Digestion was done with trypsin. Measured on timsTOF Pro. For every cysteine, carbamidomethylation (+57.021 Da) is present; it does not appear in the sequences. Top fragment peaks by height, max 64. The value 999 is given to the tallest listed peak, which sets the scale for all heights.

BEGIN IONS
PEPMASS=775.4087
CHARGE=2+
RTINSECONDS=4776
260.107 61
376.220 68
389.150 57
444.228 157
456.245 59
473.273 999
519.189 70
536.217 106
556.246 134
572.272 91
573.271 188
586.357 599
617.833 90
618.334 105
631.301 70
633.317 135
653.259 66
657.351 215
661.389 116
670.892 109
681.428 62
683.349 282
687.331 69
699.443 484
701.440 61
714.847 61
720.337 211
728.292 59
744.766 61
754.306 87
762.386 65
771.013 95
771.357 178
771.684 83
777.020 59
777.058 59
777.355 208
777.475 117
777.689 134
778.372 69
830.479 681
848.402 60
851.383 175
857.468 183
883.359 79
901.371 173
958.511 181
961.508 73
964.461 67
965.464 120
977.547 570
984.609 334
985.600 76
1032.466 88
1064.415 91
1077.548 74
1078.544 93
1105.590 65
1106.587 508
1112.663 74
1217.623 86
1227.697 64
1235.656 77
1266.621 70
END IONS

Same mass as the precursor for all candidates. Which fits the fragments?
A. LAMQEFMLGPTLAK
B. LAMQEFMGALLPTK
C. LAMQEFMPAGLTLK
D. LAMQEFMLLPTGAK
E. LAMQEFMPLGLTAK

D (LAMQEFMLLPTGAK).

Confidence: 99%
Peak assignments:
260.107,int. MQ
376.220,y4
389.150,int. MQE
444.228,b4
456.245,y5-NH3
473.273,y5
536.217,int. MQEF
556.246,b5-NH3
573.271,b5
586.357,y6
617.833,y11^2
618.334,y11^2 iso1
681.428,y7-H2O
683.349,y12^2
699.443,y7
720.337,b6
830.479,y8
851.383,b7
964.461,b8
977.547,y9
1077.548,b9
1078.544,b9 iso1
1106.587,y10
1217.623,y11-NH3